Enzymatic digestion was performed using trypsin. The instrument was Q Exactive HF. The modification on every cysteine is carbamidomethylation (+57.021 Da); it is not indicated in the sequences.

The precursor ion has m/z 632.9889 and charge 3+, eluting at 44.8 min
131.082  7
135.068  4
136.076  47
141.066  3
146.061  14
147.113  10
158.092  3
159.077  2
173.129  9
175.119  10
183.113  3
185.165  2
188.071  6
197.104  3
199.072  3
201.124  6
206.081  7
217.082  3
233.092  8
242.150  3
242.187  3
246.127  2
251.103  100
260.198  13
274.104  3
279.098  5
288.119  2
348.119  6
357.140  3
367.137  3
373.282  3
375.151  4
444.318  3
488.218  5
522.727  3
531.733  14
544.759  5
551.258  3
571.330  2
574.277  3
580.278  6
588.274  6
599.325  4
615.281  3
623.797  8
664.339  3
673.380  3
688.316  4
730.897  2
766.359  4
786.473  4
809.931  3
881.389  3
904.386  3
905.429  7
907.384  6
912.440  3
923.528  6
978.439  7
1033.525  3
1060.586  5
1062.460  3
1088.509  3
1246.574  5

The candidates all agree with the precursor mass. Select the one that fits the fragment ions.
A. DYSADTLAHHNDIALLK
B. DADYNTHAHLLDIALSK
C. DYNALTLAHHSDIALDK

Option A: DYSADTLAHHNDIALLK. b and y ions with a match: 11 for A, 1 for B and 3 for C.

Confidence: 0.99
Annotated peaks: 251.103 (a2); 136.076 (immonium Y); 260.198 (y2); 147.113 (y1); 131.082 (internal SA-CO); 923.528 (y8); 348.119 (b3-H2O); 1060.586 (y9); 279.098 (b2); 375.151 (internal SADT); 786.473 (y7); 444.318 (y4); 242.187 (y2-H2O); 199.072 (internal DT-H2O); 673.380 (y12++); 373.282 (y3); 809.931 (y15++); 274.104 (internal SAD); 141.066 (internal SA-H2O); 367.137 (internal HND); 217.082 (internal DT); 288.119 (internal ADT); 730.897 (y13++); 159.077 (internal SA)